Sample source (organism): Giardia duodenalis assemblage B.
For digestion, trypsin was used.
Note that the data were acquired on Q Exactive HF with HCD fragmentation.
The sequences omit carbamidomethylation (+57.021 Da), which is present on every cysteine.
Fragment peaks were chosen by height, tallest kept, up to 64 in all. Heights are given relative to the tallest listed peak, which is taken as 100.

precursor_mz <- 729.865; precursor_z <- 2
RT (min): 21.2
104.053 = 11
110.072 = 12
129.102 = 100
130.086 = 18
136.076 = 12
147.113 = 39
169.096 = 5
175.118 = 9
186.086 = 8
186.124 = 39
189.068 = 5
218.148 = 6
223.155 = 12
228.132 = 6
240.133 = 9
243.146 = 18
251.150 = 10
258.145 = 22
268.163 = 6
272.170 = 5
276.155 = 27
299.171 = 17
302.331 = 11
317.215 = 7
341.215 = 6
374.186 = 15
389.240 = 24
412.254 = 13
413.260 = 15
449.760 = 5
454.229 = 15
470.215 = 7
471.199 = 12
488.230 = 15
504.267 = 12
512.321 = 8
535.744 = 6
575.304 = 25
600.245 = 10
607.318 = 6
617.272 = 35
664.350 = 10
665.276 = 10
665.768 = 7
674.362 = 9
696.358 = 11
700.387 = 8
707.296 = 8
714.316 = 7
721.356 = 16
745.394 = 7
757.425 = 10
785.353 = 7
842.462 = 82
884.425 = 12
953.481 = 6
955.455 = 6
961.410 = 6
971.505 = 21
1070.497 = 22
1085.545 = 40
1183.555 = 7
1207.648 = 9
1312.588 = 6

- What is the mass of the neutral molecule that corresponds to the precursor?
  1457.715 Da, calculated as (m/z − 1.00728) × 2.

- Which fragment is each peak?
  147.113 y1 | 276.155 y2 | 389.240 y3 | 504.267 y4 | 575.304 y5 | 674.362 y6 | 842.462 y8 | 971.505 y9 | 1085.545 y10 | 607.318 y11 2+ | 664.350 y13 2+ | 189.068 b2 | 374.186 b4 | 488.230 b5 | 617.272 b6 | 714.316 b7 | 785.353 b8 | 884.425 b9 | 955.455 b10 | 1070.497 b11 | 535.744 b11 2+ | 129.102 y1-H2O | 130.086 y1-NH3 | 258.145 y2-H2O | 953.481 y9-H2O | 470.215 b5-H2O | 471.199 b5-NH3 | 600.245 b6-NH3 | 721.356 prec-NH3 2+ | 169.096 int(PA) | 186.124 int(GK) | 243.146 int(KN) | 454.229 int(PAVAD) | 104.053 imm. M

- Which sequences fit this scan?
  MGGKNEPAVADIEK, very high

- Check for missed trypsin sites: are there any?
  Missed cleavages: 1; C-terminal to K4.